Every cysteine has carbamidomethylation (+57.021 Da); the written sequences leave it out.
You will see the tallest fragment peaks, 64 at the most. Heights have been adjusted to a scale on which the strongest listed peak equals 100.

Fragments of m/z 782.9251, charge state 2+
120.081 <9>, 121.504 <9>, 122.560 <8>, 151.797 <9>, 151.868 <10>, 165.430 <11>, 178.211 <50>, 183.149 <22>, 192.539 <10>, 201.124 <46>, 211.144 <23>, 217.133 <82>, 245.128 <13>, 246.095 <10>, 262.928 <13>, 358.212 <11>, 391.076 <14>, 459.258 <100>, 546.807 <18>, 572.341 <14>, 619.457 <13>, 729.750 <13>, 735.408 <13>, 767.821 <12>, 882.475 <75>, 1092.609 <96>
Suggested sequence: DIPFPIFYLPQSK
Reliability: 90%
PTMs: none; Formula: C78H113N15O19; Calculated monoisotopic mass: 1563.8337 Da; Error: +1.2 ppm; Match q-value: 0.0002; Protein: Nicastrin (LOC113492661, A0A7E5VCS3); Species: Trichoplusia ni; Precursor neutral mass: 1563.836 Da; Residues the ladder does not order: D1-F4, P5-I6, P10-K13
Ions assigned:
m/z 120.081: immonium F
m/z 183.149: internal IP-CO
m/z 201.124: a2+
m/z 211.144: internal IP
m/z 217.133: internal PF-CO
m/z 245.128: internal PF
m/z 358.212: internal IPF
m/z 459.258: y4+
m/z 546.807: y9++
m/z 572.341: y5+
m/z 735.408: y6+
m/z 882.475: y7+
m/z 1092.609: y9+

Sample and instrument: Species in the dataset: Spodoptera frugiperda and Trichoplusia ni. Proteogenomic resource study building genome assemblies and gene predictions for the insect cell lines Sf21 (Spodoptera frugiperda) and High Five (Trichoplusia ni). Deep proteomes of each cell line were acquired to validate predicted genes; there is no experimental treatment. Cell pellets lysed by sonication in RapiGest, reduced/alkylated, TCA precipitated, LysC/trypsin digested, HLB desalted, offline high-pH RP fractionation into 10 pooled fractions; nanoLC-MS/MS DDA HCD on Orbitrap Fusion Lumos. Conditions of this sample: strain: High Five; material: cells; extract: tryptic peptides, high pH reversed-phase prefractionated; method: MaxQuant Andromeda peak list, HCD FTMS. Digested with trypsin. The peak lists were processed by MaxQuant, which moves fragments of known charge to their 1+ m/z.